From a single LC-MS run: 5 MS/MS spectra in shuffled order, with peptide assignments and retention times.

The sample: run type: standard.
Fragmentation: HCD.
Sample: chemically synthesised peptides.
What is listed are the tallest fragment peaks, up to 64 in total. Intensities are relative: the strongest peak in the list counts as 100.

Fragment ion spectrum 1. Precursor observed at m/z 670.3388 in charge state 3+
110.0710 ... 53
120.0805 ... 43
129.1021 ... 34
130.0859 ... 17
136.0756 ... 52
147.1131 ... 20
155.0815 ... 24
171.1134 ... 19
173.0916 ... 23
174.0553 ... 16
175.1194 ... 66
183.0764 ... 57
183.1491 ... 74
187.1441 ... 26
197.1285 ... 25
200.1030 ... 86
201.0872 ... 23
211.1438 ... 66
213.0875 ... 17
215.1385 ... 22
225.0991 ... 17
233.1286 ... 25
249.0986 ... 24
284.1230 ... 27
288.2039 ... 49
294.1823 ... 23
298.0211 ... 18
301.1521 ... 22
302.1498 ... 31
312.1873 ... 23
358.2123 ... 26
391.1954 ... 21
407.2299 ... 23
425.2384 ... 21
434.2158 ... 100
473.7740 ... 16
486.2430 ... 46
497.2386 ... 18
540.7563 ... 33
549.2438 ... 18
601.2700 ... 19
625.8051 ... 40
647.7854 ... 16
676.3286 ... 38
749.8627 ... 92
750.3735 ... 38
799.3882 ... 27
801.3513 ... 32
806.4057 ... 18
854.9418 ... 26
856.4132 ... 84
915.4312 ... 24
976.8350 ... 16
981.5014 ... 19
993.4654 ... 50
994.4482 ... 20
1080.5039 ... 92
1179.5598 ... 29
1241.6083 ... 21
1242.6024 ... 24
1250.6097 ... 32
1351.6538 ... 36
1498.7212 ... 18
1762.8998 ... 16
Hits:
1) AQTPLFTAVSHGHLDC(+57.02)VR [almost certain]
Fragment assignments: 175.1194 (y1), 434.2158 (y3), 549.2438 (y4), 799.3882 (y6), 856.4132 (y7), 993.4654 (y8), 497.2386 (y8++), 1080.5039 (y9), 540.7563 (y9++), 1179.5598 (y10), 1250.6097 (y11), 625.8051 (y11++), 1351.6538 (y12), 676.3286 (y12++), 1498.7212 (y13), 749.8627 (y13++), 806.4057 (y14++), 854.9418 (y15++), 200.1030 (b2), 301.1521 (b3), 391.1954 (y6-H2O++), 183.0764 (b2-NH3), 284.1230 (b3-NH3), 155.0815 (int. TA-H2O), 171.1134 (int. AV), 173.0916 (int. TA), 183.1491 (int. PL-CO), 211.1438 (int. PL), 225.0991 (int. SH), 358.2123 (int. PLF), 110.0710 (Imm-H), 120.0805 (Imm-F)
Eluted at 35.6 min

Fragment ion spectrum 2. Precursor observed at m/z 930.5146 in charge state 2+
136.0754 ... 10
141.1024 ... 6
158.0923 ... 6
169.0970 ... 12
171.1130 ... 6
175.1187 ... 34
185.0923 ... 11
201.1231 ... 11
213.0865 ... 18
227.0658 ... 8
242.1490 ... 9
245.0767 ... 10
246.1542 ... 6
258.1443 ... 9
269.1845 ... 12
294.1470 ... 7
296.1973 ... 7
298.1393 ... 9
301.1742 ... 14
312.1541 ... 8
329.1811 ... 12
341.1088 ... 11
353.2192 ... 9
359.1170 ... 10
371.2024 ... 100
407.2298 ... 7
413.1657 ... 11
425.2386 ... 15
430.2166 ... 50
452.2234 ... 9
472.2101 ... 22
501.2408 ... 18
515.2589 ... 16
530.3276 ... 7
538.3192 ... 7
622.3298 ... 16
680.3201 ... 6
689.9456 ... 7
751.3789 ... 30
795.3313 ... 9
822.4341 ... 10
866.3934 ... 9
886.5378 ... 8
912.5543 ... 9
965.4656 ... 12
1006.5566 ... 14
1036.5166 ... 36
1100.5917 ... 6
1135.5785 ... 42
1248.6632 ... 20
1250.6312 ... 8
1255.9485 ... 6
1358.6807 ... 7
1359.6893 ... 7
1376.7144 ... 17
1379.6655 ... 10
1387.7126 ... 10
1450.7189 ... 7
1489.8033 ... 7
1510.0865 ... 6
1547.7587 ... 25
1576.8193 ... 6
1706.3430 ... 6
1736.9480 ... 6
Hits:
1) LGISLQLVAVDEGIGGYR [almost certain]
Fragment assignments: 175.1187 (y1), 452.2234 (y4), 622.3298 (y6), 751.3789 (y7), 866.3934 (y8), 965.4656 (y9), 1036.5166 (y10), 1135.5785 (y11), 1248.6632 (y12), 1376.7144 (y13), 1489.8033 (y14), 1576.8193 (y15), 171.1130 (b2), 158.0923 (y1-NH3), 1358.6807 (y13-H2O), 1359.6893 (y13-NH3), 353.2192 (b4-H2O), 258.1443 (int. GIS), 329.1811 (int. SLQ), 136.0754 (Imm-Y)
Eluted at 51.3 min

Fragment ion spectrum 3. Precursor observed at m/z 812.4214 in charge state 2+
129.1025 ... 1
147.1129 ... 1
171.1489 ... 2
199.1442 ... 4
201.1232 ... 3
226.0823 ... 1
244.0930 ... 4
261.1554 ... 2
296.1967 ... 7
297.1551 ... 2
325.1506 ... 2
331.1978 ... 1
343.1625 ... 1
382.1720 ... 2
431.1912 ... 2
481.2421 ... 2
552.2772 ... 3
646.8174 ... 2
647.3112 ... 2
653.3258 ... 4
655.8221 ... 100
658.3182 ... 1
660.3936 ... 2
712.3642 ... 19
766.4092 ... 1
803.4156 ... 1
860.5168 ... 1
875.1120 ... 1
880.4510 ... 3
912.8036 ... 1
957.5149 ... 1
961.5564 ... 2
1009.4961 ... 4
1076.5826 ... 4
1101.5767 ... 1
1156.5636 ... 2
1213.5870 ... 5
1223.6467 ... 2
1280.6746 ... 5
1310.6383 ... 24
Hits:
1) LSLPGFENLTAGYNK [almost certain]
Fragment assignments: 147.1129 (y1), 261.1554 (y2), 481.2421 (y4), 552.2772 (y5), 653.3258 (y6), 766.4092 (y7), 880.4510 (y8), 1009.4961 (y9), 1156.5636 (y10), 1213.5870 (y11), 1310.6383 (y12), 655.8221 (y12++), 712.3642 (y13++), 201.1232 (b2), 129.1025 (y1-H2O), 646.8174 (y12-H2O++), 647.3112 (y12-NH3++), 296.1967 (b3-H2O), 803.4156 (precursor-H2O++), 226.0823 (int. EN-H2O), 244.0930 (int. EN), 431.1912 (int. PGFE), 658.3182 (int. PGFENL)
Eluted at 48.4 min

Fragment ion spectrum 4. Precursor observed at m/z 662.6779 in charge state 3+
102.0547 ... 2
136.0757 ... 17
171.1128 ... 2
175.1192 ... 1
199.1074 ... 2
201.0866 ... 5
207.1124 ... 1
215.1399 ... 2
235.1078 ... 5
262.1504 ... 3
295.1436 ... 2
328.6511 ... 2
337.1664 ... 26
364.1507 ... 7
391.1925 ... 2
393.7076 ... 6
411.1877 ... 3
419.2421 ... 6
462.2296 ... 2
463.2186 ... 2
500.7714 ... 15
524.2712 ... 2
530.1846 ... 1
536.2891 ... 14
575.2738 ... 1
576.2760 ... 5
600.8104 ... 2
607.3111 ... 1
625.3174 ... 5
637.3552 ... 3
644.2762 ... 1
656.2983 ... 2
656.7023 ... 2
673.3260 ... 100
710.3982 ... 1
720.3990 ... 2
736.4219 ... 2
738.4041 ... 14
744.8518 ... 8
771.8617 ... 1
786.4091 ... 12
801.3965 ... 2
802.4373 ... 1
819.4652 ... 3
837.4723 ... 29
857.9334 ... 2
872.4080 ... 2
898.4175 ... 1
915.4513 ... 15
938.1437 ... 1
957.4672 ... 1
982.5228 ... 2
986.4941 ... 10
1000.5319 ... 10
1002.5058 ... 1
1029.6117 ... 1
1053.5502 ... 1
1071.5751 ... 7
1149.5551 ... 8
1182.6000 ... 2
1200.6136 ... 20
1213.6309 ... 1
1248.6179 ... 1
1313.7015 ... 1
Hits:
1) TPPTDIIVYAELPNAESR [almost certain]
Fragment assignments: 175.1192 (y1), 262.1504 (y2), 391.1925 (y3), 462.2296 (y4), 576.2760 (y5), 673.3260 (y6), 337.1664 (y6++), 786.4091 (y7), 393.7076 (y7++), 915.4513 (y8), 986.4941 (y9), 1149.5551 (y10), 575.2738 (y10++), 1248.6179 (y11), 199.1074 (b2), 625.3174 (b6), 738.4041 (b7), 837.4723 (b8), 1000.5319 (b9), 1071.5751 (b10), 1200.6136 (b11), 1313.7015 (b12), 656.2983 (y6-NH3), 328.6511 (y6-NH3++), 898.4175 (y8-NH3), 607.3111 (b6-H2O), 720.3990 (b7-H2O), 819.4652 (b8-H2O), 982.5228 (b9-H2O), 1053.5502 (b10-H2O), 1182.6000 (b11-H2O), 171.1128 (a2), 201.0866 (int. AE), 207.1124 (int. YA-CO), 235.1078 (int. YA), 364.1507 (int. YAE), 411.1877 (int. PPTD), 463.2186 (int. VYAE), 524.2712 (int. PPTDI), 637.3552 (int. PPTDII), 102.0547 (Imm-E), 136.0757 (Imm-Y)
Eluted at 45.9 min

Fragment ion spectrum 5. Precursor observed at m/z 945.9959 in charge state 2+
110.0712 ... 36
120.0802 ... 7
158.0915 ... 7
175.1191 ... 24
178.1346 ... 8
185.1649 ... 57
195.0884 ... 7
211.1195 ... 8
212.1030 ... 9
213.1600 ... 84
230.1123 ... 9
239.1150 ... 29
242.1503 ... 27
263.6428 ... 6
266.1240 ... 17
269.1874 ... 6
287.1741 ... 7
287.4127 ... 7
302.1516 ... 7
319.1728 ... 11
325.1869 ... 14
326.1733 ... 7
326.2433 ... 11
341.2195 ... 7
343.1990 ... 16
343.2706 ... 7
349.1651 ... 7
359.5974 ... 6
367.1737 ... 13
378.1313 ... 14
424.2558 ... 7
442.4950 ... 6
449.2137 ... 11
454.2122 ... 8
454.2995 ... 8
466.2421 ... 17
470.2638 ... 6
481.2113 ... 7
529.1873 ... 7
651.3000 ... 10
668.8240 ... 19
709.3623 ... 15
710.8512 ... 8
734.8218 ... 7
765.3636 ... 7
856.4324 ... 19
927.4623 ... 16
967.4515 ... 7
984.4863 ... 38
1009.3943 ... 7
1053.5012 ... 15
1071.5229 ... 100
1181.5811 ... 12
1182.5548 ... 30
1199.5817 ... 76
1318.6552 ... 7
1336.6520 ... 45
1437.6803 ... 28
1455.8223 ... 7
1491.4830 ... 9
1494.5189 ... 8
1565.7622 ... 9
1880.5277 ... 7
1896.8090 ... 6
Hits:
1) IVIQTHQSGAFGSVFGSR [almost certain]
Fragment assignments: 175.1191 (y1), 319.1728 (y3), 466.2421 (y4), 709.3623 (y7), 856.4324 (y8), 927.4623 (y9), 984.4863 (y10), 1071.5229 (y11), 1199.5817 (y12), 1336.6520 (y13), 668.8240 (y13++), 1437.6803 (y14), 1565.7622 (y15), 213.1600 (b2), 326.2433 (b3), 454.2995 (b4), 158.0915 (y1-NH3), 449.2137 (y4-NH3), 1053.5012 (y11-H2O), 1181.5811 (y12-H2O), 1182.5548 (y12-NH3), 185.1649 (a2), 211.1195 (int. TH-CO), 212.1030 (int. QT-H2O), 230.1123 (int. QT), 239.1150 (int. TH), 242.1503 (int. IQ), 266.1240 (int. HQ), 325.1869 (int. IQT-H2O), 341.2195 (int. VIQ), 343.1990 (int. IQT), 349.1651 (int. QTH-H2O), 367.1737 (int. QTH), 110.0712 (Imm-H), 120.0802 (Imm-F)
Eluted at 37.9 min